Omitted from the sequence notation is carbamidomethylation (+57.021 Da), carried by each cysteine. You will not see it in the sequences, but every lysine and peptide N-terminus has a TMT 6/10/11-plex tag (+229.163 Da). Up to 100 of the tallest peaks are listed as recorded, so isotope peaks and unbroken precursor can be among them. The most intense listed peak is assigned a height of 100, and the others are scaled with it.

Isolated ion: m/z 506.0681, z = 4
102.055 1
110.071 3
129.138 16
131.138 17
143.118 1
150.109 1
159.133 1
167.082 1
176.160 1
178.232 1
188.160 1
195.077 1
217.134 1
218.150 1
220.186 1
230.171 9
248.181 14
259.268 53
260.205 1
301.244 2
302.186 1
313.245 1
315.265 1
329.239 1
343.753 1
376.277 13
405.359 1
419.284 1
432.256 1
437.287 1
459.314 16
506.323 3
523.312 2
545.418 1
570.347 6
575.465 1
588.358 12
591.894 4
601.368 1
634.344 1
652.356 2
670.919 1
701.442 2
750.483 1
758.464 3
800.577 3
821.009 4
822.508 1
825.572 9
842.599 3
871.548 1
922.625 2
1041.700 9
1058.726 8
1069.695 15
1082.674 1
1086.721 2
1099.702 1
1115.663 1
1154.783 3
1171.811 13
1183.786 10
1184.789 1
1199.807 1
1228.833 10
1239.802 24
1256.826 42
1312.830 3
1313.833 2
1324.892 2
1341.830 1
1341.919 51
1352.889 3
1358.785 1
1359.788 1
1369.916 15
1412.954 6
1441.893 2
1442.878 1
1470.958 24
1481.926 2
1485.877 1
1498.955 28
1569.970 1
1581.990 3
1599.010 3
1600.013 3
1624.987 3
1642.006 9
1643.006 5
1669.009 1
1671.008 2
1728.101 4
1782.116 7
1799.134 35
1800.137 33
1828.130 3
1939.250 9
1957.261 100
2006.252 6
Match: VKRPFLGIEM(ox)K (0.99)
Calculated monoisotopic mass: 2020.2476 Da; Explained intensity: 49%; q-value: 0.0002; Protein match: Uncharacterized serine protease YyxA (yyxA, P39668); Organism: Bacillus subtilis; Observed mass: 2020.243 Da; Stretches of unproven order: P4-F5
Ion assignments: Imm-E 102.055, tag reporter 129.138, tag reporter 131.138, tag ion 230.171, a1 301.244, b1 329.239, b2^2 343.753, y1 376.277, y2-64 459.314, y2 523.312, y3-64 588.358, b6-17^2 591.894, y3-18 634.344, y3 652.356, y4-64 701.442, y5-64 758.464, b3-17 825.572, b3 842.599, y6-64 871.548, b4-17 922.625, a5 1058.726, b5-17 1069.695, b5 1086.721, y8-64 1115.663, a6 1171.811, b6 1199.807, a7 1228.833, b7-17 1239.802, b7 1256.826, a8 1341.919, b8-17 1352.889, b8 1369.916, a9 1470.958, b9-17 1481.926, b9 1498.955, b10-64 1581.990

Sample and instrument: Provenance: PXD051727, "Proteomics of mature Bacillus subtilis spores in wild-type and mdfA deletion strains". The biological material was derived from Bacillus subtilis PY79. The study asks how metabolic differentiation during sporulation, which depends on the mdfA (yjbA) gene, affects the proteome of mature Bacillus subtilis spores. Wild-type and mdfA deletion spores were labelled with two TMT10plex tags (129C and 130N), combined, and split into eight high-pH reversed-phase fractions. Digestion was done with trypsin. These spectra were measured on Orbitrap Fusion.